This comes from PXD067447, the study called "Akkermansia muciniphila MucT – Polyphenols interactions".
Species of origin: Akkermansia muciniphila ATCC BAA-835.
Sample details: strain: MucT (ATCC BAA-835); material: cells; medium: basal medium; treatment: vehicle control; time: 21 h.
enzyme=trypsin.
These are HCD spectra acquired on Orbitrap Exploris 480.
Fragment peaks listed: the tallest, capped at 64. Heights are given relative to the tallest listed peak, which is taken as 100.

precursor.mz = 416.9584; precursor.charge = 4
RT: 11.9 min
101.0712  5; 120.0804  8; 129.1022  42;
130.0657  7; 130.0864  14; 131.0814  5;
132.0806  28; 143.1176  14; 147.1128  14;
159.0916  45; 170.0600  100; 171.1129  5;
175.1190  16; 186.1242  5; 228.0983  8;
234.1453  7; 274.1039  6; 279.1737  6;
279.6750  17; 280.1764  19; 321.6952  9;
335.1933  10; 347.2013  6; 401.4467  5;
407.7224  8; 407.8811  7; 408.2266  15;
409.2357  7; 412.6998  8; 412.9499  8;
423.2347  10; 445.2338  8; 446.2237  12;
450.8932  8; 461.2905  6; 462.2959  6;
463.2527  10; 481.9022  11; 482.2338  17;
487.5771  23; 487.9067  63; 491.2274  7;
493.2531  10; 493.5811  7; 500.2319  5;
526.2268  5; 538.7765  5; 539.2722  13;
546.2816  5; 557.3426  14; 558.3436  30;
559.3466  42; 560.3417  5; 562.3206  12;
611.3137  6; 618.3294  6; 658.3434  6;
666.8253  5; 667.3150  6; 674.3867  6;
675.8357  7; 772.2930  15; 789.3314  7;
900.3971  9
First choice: WQEERMDKVQTSK
Estimated confidence: 0.99
Formula: C70H113N21O24S | Bond coverage: 8 of 12 | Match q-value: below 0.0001 | Protein: Alpha-2-macroglobulin domain protein (Amuc_1565, B2ULJ9) | Position in protein: 479-491 | Species: Akkermansia muciniphila
Peak assignments: immonium Q at 101.07, y1-H2O at 129.10, y1-NH3 at 130.09, y1 at 147.11, immonium W at 159.09, y2 at 234.15, y3 at 335.19, y10^3+ at 407.88, p-NH3^4+ at 412.70, p-NH3^4+ isotope at 412.95, y4-NH3 at 446.22, y11^3+ at 450.89, y4 at 463.25, y12^3+ at 493.58, y5 at 562.32, y10^2+ at 611.31, y11^2+ at 675.84